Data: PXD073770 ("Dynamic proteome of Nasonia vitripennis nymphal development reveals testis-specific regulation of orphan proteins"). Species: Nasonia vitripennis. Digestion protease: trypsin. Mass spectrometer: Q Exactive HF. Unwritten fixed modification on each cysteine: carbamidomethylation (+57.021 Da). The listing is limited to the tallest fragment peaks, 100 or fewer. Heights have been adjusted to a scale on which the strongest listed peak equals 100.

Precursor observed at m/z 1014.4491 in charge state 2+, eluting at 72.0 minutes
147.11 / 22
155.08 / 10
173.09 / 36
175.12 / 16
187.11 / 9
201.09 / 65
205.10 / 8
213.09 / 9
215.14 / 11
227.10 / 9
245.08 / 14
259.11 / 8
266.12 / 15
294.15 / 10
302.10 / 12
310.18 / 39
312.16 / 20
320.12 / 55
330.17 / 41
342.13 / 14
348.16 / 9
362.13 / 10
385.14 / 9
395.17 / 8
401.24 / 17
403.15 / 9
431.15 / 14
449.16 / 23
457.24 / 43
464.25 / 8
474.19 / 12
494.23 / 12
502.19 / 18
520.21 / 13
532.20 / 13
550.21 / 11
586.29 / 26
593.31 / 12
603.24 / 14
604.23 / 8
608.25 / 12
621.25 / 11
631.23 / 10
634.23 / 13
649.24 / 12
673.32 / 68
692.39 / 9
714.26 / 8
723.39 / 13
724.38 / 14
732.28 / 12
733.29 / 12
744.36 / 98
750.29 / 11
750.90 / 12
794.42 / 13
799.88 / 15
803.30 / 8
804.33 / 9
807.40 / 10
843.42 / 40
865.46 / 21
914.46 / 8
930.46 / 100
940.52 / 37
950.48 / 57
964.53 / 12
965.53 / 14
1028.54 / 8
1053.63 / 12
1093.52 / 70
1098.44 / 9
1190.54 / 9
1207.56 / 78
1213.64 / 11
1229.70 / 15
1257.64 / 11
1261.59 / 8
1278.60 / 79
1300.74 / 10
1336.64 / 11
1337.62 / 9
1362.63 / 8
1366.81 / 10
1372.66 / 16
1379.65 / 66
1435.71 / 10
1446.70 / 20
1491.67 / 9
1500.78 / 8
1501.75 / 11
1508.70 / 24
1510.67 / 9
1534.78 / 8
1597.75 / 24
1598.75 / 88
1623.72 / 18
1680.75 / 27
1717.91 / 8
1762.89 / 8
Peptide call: AEFGDETANYSVASEFYK
Confidence: confident, 99%
Calculated monoisotopic mass: 2026.8796 Da
Mass error: +2.0 ppm
Matched intensity: 55%
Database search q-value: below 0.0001
Measured neutral mass: 2026.884 Da
Order not shown by the fragments: A1-E2
Identified fragments: [(147.11, "y1"), (173.09, "a2"), (187.11, "internal-SV"), (201.09, "b2"), (205.10, "internal-FG"), (245.08, "internal-DE"), (302.10, "internal-GDE"), (310.18, "y2"), (320.12, "internal-FGD"), (348.16, "b3"), (403.15, "internal-GDET"), (449.16, "internal-EFGD"), (457.24, "y3"), (502.19, "b5-18"), (520.21, "b5"), (586.29, "y4"), (631.23, "b6-18"), (649.24, "b6"), (673.32, "y5"), (732.28, "b7-18"), (744.36, "y6"), (750.29, "b7"), (843.42, "y7"), (930.46, "y8"), (1093.52, "y9"), (1098.44, "b10"), (1190.54, "y10-17"), (1207.56, "y10"), (1278.60, "y11"), (1362.63, "y12-17"), (1379.65, "y12"), (1491.67, "y13-17"), (1508.70, "y13"), (1623.72, "y14"), (1680.75, "y15")]